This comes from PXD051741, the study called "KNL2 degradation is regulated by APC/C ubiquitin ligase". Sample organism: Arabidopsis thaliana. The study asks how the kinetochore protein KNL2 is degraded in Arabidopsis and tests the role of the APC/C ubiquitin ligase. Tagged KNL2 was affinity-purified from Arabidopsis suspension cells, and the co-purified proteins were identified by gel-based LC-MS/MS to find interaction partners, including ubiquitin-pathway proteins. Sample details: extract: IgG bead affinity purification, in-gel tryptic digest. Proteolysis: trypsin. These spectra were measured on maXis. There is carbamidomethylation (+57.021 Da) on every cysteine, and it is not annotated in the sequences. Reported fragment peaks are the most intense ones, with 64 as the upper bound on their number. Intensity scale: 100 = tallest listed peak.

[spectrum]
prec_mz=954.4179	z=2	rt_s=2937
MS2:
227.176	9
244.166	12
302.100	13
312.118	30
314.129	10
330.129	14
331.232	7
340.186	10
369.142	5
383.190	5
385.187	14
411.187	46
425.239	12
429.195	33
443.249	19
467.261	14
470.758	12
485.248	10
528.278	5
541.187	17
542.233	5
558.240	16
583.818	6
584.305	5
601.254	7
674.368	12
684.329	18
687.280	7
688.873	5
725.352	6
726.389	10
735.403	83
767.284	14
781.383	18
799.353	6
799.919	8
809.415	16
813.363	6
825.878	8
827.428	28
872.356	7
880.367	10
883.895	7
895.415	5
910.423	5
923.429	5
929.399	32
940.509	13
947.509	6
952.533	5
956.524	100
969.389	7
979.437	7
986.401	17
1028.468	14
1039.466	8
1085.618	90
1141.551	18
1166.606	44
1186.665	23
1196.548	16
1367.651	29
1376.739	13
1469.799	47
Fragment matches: y3 at 485.248; y7 at 929.399; y8 at 1028.468; y9 at 1141.551; y11 at 1367.651; y11++ at 684.329; b3 at 369.142; b5 at 541.187; b7 at 767.284; b8 at 880.367; b9 at 979.437
Sequences that fit: {"(pyro)-QQEGDPELVEDAEFYR": "90%"}
PTMs: cyclisation to pyroglutamate on the N-terminus
Calculated monoisotopic mass: 1906.8221 Da
Mass error: -0.4 ppm
Intensity explained: 16%
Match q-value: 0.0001
Residues the ladder does not order: Q1-E3, G4-D5, P6-E7, E10-E13, F14-R16